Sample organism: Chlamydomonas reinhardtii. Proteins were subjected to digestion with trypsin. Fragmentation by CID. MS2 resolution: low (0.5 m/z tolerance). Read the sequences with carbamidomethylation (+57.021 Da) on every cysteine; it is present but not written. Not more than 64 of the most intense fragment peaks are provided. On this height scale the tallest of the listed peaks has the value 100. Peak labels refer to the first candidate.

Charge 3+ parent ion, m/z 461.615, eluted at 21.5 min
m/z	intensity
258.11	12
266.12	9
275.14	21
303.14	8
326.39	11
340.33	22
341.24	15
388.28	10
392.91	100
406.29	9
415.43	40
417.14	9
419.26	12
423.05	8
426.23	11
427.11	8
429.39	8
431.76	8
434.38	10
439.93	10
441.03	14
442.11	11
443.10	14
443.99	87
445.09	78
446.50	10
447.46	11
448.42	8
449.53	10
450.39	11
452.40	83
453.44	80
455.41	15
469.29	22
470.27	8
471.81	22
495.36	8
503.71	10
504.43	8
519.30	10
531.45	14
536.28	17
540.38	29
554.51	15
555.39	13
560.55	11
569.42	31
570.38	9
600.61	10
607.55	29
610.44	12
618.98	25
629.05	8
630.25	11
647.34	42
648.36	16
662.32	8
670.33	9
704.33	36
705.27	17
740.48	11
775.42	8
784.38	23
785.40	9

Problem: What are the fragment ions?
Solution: [(647.34, "y6"), (704.33, "y7"), (469.29, "b4"), (340.33, "b6++"), (503.71, "b10++"), (569.42, "b11++"), (618.98, "b12++"), (775.42, "b8-H2O"), (470.27, "b4 M+1"), (648.36, "y6 M+1"), (705.27, "y7 M+1")]

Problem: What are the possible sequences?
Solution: RAIKPLGGVNMVK
Certainty: firm

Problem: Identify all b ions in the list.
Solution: b4, b6, b10, b11 and b12.